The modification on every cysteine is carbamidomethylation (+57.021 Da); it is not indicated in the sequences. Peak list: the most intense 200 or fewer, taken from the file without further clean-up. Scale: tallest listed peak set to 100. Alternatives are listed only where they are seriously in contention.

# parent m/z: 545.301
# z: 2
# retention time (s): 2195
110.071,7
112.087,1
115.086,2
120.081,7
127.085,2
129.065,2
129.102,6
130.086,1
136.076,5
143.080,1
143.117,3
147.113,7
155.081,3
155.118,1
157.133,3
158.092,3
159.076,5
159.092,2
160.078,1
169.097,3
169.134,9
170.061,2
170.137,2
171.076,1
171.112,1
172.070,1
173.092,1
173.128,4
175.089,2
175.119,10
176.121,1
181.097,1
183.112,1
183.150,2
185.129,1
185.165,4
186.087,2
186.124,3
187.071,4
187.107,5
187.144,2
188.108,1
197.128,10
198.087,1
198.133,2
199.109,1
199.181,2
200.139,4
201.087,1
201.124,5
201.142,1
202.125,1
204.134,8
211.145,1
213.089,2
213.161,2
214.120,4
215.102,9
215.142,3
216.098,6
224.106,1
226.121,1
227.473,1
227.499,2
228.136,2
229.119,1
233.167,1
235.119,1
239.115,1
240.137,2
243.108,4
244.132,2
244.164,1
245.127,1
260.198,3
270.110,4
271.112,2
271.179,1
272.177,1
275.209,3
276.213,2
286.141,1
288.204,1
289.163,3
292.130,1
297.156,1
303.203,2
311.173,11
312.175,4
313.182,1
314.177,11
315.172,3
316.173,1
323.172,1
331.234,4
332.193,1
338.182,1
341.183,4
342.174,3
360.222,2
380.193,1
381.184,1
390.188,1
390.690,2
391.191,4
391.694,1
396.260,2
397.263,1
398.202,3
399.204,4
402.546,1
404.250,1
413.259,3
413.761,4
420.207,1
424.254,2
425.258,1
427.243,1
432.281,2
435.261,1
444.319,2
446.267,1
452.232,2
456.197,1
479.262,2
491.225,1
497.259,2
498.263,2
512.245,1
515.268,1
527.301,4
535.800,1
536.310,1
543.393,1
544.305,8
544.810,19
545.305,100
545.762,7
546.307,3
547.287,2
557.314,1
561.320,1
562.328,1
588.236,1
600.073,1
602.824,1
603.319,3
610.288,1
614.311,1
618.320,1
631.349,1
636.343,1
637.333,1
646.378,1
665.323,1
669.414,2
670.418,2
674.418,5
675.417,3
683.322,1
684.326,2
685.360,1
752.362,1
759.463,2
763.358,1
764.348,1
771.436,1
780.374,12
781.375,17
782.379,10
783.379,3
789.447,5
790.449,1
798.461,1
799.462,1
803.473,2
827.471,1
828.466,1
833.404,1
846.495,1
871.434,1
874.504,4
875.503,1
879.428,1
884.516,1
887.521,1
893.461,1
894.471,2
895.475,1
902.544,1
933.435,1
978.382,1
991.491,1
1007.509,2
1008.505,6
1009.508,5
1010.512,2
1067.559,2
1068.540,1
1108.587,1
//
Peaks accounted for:
y_1+	147.113
y_2+	260.198
y_3+	331.234
y_4+	444.319
y_5+	543.393
y_7+	803.473
y_8+	874.504
b_2+	216.098
y_1-H2O+	129.102
y_1-NH3+	130.086
b_2-H2O+	198.087
b_3-NH3+	270.110
prec++	545.305
y_8+ M+1	875.503
Top candidate: TNAEMVLALK
Estimated confidence: 90%
PTMs: none
Elemental formula: C47H84N12O15S
Monoisotopic mass: 1088.5900 Da
Share of listed intensity explained: 23%
Bonds covered: 7 of 9
Source protein: Beta-1,3-galactosyl-O-glycosyl-glycoprotein beta-1,6-N-acetylglucosaminyltransferase 3 (GCNT3, Q7YQE1)
Neutral mass: 1088.587 Da
Residues the ladder does not order: T1-N2, E4-M5
Probably co-isolated: VDVIPVNLPGEHGQR, 3+, precursor 543.96. Ions: y_1+ 175.119, b_2+ 215.102, y_4+ 497.259, y_6+ 683.322, y_7+ 780.374, y_8+ 893.461, y_9+ 1007.509

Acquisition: Sample source (organism): Bos taurus. The sample: strain: Holstein; material: rumen epithelium. The protease used was trypsin. Recorded with HCD fragmentation (instrument: Q Exactive HF).